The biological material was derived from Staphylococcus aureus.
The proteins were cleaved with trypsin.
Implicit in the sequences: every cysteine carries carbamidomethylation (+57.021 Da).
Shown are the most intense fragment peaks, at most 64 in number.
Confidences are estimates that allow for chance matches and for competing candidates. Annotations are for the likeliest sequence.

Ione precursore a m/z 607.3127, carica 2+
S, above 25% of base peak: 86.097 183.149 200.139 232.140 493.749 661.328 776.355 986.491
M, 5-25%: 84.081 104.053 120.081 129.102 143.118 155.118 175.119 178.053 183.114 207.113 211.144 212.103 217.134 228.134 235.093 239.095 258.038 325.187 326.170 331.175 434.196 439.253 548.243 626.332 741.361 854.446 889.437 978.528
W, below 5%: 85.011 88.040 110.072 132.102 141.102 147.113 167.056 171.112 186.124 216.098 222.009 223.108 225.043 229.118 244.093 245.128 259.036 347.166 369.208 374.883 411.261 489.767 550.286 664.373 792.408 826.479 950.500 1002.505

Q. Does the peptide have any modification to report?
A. Yes, modified as follows: deamidation on N9.

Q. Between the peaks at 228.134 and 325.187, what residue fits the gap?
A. That is a gap of 97.053, so it matches proline (P) (residue mass 97.053).

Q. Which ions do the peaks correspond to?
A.
* 86.097 = imm L/I
* 88.040 = imm D
* 175.119 = y1
* 183.149 = int(LP-CO)
* 200.139 = a2
* 211.144 = int(LP)
* 228.134 = b2
* 229.118 = int(ID)
* 232.140 = y2
* 325.187 = b3
* 326.170 = int(PID)
* 347.166 = y3
* 434.196 = y4
* 439.253 = int(LPID)
* 493.749 = y9++
* 548.243 = y5
* 550.286 = y10++
* 661.328 = y6
* 776.355 = y7
* 889.437 = y8
* 986.491 = y9

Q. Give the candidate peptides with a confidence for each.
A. NLPIDINSN[+0.9840]GR, confident